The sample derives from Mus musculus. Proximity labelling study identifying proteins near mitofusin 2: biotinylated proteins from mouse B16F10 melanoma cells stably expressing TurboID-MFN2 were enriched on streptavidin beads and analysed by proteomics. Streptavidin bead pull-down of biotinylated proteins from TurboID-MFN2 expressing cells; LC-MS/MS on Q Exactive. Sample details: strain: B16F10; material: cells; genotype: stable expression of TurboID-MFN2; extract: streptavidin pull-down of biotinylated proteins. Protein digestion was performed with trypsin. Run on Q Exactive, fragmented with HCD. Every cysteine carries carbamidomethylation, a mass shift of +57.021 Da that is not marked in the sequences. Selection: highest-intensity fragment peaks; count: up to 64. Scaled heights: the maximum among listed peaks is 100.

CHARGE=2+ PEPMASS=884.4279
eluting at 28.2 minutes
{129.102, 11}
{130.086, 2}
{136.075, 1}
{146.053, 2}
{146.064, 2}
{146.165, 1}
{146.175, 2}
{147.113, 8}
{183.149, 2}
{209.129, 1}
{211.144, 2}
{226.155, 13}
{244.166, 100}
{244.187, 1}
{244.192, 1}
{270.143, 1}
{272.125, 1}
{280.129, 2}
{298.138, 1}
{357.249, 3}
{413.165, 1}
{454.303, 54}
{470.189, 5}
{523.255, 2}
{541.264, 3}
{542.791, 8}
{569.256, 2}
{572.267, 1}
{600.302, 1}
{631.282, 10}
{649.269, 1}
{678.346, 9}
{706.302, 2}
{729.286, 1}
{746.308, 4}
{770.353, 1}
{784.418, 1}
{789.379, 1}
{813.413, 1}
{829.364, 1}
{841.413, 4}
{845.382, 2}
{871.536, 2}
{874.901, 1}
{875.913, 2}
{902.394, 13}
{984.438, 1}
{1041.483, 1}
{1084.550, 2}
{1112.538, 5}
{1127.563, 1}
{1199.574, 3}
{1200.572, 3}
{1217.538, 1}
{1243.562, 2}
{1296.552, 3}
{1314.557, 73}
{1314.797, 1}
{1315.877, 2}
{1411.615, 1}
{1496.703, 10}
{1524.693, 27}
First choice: (pyro)-QSVDGVDSGRGTGDPLPK
ID confidence: 0.99
Not ruled out: none in contention
Mods: cyclisation to pyroglutamate on the N-terminus; Calculated mass: 1766.8435 Da; Matched intensity: 82%; Cleavages seen: 10 of 17; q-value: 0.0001; Protein: Elongin-A (Eloa, Q8CB77); Location: 338-355; Measured neutral mass: 1766.841 Da
What each peak is: {"147.113": "y1", "244.166": "y2", "357.249": "y3", "454.303": "y4", "784.418": "y8", "542.791": "y11++", "600.302": "y12++", "678.346": "y14++", "298.138": "b3", "413.165": "b4", "470.189": "b5", "569.256": "b6", "984.438": "b10", "1314.557": "b14", "1411.615": "b15", "706.302": "b15++", "1524.693": "b16", "129.102": "y1-H2O", "130.086": "y1-NH3", "226.155": "y2-H2O", "280.129": "b3-H2O", "1296.552": "b14-H2O", "649.269": "b14-NH3++", "270.143": "a3", "541.264": "a6", "1496.703": "a16", "875.913": "p-NH3++", "183.149": "internal PL-CO", "211.144": "internal PL", "272.125": "internal VDG"}